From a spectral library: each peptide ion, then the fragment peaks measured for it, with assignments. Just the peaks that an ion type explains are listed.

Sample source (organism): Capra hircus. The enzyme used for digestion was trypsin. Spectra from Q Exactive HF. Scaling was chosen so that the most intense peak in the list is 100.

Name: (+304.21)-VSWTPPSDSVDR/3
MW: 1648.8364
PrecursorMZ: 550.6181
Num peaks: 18
159.091 43 imm W
175.119 61 y1
376.284 14 a1
388.184 25 y7 2+
404.277 74 b1
436.710 25 y8 2+
473.299 32 b2-H2O
476.247 49 y4
491.309 40 b2
591.275 17 y5
649.393 15 a3
659.377 9 b3-H2O
677.392 13 b3
678.305 40 y6
757.351 9 y7-H2O
760.425 10 b4-H2O
775.358 100 y7
872.411 49 y8
Reliability: very high, 99%

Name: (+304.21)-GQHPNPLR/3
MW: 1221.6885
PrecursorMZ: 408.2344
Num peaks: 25
101.071 4 imm Q
110.071 100 imm H
112.087 2 imm R-NH3
158.092 3 y1-NH3
175.119 21 y1
183.149 5 internal PL-CO
184.108 5 internal PN-CO
211.144 4 internal PL
212.102 13 internal PN
271.177 3 y2-NH3
288.203 2 y2
298.679 2 y5 2+
314.177 2 b3 2+
362.230 30 b1
368.229 12 y3-NH3
385.256 23 y3
419.725 4 b5 2+
462.293 20 a2
482.272 6 y4-NH3
490.289 32 b2
499.299 14 y4
579.325 2 y5-NH3
596.351 34 y5
599.351 6 a3
627.347 4 b3
Reliability: very high, 99%